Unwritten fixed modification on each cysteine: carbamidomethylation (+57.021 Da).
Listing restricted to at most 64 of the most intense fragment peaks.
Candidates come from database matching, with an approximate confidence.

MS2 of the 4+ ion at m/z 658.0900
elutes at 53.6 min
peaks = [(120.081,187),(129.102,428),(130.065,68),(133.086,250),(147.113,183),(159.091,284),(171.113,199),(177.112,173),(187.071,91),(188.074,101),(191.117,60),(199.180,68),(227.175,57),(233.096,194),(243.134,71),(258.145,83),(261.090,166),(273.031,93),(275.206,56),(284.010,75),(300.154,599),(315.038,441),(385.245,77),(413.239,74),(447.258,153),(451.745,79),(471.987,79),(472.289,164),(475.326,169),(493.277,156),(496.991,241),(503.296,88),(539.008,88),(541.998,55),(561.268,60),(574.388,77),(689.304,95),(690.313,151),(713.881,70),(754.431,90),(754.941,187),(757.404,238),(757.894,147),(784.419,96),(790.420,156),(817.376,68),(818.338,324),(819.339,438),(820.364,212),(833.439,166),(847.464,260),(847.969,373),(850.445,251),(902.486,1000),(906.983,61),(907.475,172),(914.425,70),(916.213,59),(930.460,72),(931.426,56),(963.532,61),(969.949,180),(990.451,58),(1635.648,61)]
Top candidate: MEEADKLLWSVQVDHQLFALEK (90%)
PTMs: none | Chemical formula: C119H185N29O36S | Theoretical neutral mass: 2628.3258 Da | Mass error: +1.9 ppm | Intensity explained: 26% | Cleavages seen: 9 of 21 | Protein match: KICSTOR complex protein ITFG2 (ITFG2, Q969R8) | Organism: Homo sapiens | Neutral mass: 2628.331 Da | Order not shown by the fragments: E3-K6, V11-D14, H15-E21
Peaks accounted for: {"120.081": "imm(F)", "129.102": "y_1-H2O", "147.113": "y_1", "159.091": "imm(W)", "233.096": "a_2", "258.145": "y_2-H2O", "261.090": "b_2", "493.277": "y_8 2+", "713.881": "y_12 2+", "757.404": "y_13 2+", "790.420": "y_20 3+", "817.376": "b_7", "833.439": "y_21 3+", "850.445": "y_14 2+", "906.983": "y_15 2+", "930.460": "b_8", "963.532": "y_16 2+"}

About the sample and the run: Species: Homo sapiens. The technique used to fragment the peptides was HCD.